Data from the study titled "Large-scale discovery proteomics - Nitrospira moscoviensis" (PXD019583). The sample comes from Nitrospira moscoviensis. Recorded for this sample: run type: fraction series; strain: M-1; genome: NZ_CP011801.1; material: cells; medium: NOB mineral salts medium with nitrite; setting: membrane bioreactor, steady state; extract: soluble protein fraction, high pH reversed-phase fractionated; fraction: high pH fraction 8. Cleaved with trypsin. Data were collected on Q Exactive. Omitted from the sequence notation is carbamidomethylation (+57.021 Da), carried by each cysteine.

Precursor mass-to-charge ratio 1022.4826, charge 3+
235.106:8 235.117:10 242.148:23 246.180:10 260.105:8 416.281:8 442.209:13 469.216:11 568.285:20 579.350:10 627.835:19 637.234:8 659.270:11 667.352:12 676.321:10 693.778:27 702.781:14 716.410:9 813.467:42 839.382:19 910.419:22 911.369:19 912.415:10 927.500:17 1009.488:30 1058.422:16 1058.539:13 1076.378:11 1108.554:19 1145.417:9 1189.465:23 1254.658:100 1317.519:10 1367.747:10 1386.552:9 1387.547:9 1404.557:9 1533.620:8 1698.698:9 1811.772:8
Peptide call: LQCDQHEFMQSFFLPVMNPHYAVVK (99%)
Formula: C140H205N35O37S3; Monoisotopic mass: 3064.4398 Da; Mass error: -4.5 ppm; Explained intensity: 80%; Bonds covered: 15 of 24; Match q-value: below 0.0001; Source protein: Rhamnogalacturonan lyase domain-containing protein (NITMOv2_3655, A0A0K2GHF5); Residues: 192-216; Organism: Nitrospira moscoviensis; Observed mass: 3064.426 Da; Order taken from the database: L1-Q2, C3-E7, P15-V16, A22-V23, V24-K25
Annotation:
235.11  int. SF
235.12  int. PH
242.15  b2
246.18  y2
260.11  int. MQ
416.28  y4
442.21  int. PVMN
469.22  int. PHYA
568.29  int. PHYAV
579.35  y5
627.84  y11(2+)
659.27  b10(2+)
667.35  int. PHYAVV
676.32  int. PVMNPH
693.78  b11-H2O(2+)
702.78  b11(2+)
716.41  y6
813.47  y7
911.37  b7
927.50  y8
1058.42  b8
1058.54  y9
1189.47  b9
1254.66  y11
1317.52  b10
1367.75  y12
1386.55  b11-H2O
1387.55  b11-NH3
1404.56  b11
1533.62  b12-H2O
1698.70  b13
1811.77  b14